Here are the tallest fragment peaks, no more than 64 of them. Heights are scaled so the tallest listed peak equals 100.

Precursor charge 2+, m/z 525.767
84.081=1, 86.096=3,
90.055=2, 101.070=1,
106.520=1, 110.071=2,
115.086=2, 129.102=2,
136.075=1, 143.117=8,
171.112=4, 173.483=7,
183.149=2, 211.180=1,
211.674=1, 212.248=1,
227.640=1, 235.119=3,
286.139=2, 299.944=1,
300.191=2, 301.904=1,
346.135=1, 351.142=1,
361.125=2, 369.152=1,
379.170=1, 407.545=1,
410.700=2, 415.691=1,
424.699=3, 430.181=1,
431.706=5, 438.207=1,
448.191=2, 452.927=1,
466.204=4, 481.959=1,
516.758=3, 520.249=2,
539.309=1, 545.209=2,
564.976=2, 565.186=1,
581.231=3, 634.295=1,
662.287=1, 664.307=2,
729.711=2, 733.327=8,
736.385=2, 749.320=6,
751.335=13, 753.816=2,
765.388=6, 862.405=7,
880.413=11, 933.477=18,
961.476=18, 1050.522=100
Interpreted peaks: 90.06 -> y1 | 300.19 -> y3 | 765.39 -> y8 | 880.41 -> y9 | 171.11 -> b2 | 286.14 -> b3 | 520.25 -> b5 | 664.31 -> b7 | 751.34 -> b8 | 424.70 -> b9²⁺ | 961.48 -> b10 | 862.41 -> y9-H2O | 431.71 -> y9-H2O²⁺ | 733.33 -> b8-H2O | 415.69 -> b9-H2O²⁺ | 143.12 -> a2 | 933.48 -> a10 | 516.76 -> precursor-H2O²⁺ | 1050.52 -> precursor | 369.15 -> internal-HGSS | 379.17 -> internal-PHGS | 466.20 -> internal-PHGSS | 86.10 -> imm. L/I | 110.07 -> imm. H
What it could be:
- AVDPHGSSPLA	0.99
Modified residues: none; Share of listed intensity explained: 77%; Bond coverage: 7 of 10; Protein match: Microtubule-associated serine/threonine-protein kinase 1 (MAST1, Q9Y2H9); Protein's organism: Homo sapiens; Neutral mass: 1049.519 Da

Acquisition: Sample from Homo sapiens. Conditions of this sample: run type: fraction series; strain: SK-N-MC expressing HLA-A*02:01; material: cells; health: Ewing sarcoma; treatment: untreated; extract: HLA class I peptides (bb7.2 immunoprecipitation); fraction: 1. Measurement was carried out with no protease digestion. Instrument of acquisition: Orbitrap Fusion.